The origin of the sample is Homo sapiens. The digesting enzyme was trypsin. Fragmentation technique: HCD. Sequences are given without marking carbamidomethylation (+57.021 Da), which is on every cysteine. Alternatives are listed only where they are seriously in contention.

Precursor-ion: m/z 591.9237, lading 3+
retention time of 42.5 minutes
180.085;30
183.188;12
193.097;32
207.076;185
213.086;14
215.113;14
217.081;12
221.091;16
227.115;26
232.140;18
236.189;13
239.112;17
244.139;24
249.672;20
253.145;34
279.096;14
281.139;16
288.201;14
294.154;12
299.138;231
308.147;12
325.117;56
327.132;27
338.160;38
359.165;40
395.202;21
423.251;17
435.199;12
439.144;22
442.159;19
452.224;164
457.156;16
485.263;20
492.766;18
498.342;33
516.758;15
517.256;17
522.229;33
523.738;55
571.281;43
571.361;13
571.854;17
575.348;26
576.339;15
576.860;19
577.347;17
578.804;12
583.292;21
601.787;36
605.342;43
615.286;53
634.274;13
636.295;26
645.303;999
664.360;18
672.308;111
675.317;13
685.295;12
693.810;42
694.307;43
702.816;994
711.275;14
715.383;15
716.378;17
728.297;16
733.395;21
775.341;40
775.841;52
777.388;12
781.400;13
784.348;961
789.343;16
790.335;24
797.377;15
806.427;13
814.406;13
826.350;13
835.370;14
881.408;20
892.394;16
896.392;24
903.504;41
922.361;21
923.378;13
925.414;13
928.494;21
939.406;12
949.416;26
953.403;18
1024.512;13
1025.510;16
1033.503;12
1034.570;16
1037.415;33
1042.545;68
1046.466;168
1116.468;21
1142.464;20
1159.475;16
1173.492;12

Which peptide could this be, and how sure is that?
[Carbamyl]-YYDSRPGGYGYGYGR (confidence 99%)

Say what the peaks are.
232.14 y2; 395.20 y3; 452.22 y4; 615.29 y5; 308.15 y5++; 672.31 y6; 835.37 y7; 892.39 y8; 949.42 y9; 1046.47 y10; 523.74 y10++; 601.79 y11++; 645.30 y12++; 702.82 y13++; 784.35 y14++; 207.08 b1; 728.30 b5; 1159.48 b10; 215.11 y2-NH3; 435.20 y4-NH3; 636.30 y12-H2O++; 693.81 y13-H2O++; 694.31 y13-NH3++; 775.34 y14-H2O++; 775.84 y14-NH3++; 711.28 b5-NH3; 922.36 b8-NH3; 193.10 int. GY-CO; 221.09 int. GY; 244.14 int. SR; 279.10 int. YD; 359.17 int. DSR; 522.23 int. YDSR

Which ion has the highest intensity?
It is y12++ at m/z 645.303: the last 12 residues (SRPGGYGYGYGR), charge 2+.

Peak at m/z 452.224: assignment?
What appears at m/z 452.224 is y4, namely the last 4 residues (GYGR), charge 1+.

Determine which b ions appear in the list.
b1, b5 and b10.

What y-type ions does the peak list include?
y2, y3, y4, y5, y6, y7, y8, y9, y10, y11, y12, y13 and y14.